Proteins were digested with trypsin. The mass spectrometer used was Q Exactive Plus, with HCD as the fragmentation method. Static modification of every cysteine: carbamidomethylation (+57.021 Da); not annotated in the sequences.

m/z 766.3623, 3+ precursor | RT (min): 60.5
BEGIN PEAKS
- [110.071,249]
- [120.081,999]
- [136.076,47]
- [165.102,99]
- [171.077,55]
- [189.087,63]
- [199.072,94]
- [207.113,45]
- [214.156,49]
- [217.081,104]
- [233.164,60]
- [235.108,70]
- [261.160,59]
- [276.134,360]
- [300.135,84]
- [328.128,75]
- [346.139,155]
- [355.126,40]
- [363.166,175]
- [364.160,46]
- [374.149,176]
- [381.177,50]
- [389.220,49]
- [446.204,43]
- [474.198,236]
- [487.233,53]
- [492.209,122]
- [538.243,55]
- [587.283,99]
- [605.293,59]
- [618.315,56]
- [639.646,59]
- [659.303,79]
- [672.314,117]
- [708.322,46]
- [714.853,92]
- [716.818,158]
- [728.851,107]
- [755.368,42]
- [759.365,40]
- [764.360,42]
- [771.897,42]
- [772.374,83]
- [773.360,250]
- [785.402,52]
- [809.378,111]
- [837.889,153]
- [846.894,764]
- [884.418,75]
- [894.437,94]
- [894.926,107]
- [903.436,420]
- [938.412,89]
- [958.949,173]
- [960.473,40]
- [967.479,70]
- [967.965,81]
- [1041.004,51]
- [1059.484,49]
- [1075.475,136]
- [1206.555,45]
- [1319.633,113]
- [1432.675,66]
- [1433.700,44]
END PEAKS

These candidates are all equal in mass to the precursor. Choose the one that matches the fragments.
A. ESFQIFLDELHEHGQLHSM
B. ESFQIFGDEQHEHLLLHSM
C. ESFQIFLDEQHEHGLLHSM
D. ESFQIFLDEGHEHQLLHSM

Candidate A. How many b and y ions match? 16 for A, 11 for B, 12 for C and 12 for D.

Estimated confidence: 99%
Matched peaks: [(110.071, "immonium H"), (120.081, "immonium F"), (189.087, "a2"), (199.072, "b2-H2O"), (207.113, "int(SF-CO)"), (217.081, "b2"), (233.164, "int(IF-CO)"), (235.108, "int(SF)"), (261.160, "int(IF)"), (276.134, "int(FQ)"), (346.139, "b3-H2O"), (363.166, "int(SFQ)"), (374.149, "y3"), (389.220, "int(FQI)"), (474.198, "b4-H2O"), (487.233, "y4"), (492.209, "b4"), (538.243, "y9++"), (587.283, "b5-H2O"), (605.293, "b5"), (659.303, "y11++"), (672.314, "y6"), (716.818, "y12++"), (764.360, "y13-H2O++"), (773.360, "y13++"), (809.378, "y7"), (837.889, "y14-H2O++"), (846.894, "y14++"), (894.437, "y15-H2O++"), (894.926, "y15-NH3++"), (903.436, "y15++"), (938.412, "y8"), (958.949, "y16-NH3++"), (1041.004, "y17++"), (1075.475, "y9")]